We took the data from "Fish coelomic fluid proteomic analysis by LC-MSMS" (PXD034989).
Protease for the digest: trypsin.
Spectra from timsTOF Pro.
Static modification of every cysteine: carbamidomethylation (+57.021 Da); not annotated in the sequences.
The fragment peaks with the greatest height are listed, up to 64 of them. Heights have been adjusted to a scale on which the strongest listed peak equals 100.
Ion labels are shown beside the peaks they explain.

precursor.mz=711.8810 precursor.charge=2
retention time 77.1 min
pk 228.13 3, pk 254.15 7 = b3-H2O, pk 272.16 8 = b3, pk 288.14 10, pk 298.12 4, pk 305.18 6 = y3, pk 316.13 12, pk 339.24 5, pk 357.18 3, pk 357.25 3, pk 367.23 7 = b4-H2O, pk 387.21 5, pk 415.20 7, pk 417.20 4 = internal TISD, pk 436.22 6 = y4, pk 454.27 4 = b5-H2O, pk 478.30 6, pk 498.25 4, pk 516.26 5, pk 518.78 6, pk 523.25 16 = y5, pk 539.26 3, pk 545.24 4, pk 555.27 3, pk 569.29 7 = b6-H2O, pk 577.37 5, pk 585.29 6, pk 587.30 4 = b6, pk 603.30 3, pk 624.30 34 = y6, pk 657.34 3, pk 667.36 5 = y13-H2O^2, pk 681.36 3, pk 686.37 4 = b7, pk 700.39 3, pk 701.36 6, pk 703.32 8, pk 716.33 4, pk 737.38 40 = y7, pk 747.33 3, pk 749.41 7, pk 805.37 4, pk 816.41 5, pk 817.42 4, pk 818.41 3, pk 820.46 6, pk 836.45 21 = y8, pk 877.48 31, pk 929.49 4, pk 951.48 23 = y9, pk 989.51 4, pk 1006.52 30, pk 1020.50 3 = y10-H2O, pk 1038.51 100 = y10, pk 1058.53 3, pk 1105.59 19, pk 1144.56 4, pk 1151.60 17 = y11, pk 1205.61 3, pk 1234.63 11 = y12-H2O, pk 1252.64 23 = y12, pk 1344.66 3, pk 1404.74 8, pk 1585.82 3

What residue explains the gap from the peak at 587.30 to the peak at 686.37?
The two peaks differ by 99.07; this matches valine (V), residue mass 99.07.

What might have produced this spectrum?
AVTISDVITSMASK
Confidence: firm, 99%
Could also be: none in contention
Probable co-eluting peptide: YAEELLYFSMR, charge 2, m/z 711.34; its peaks: y5 703.32, y6 816.41, y7 929.49, y8 1058.53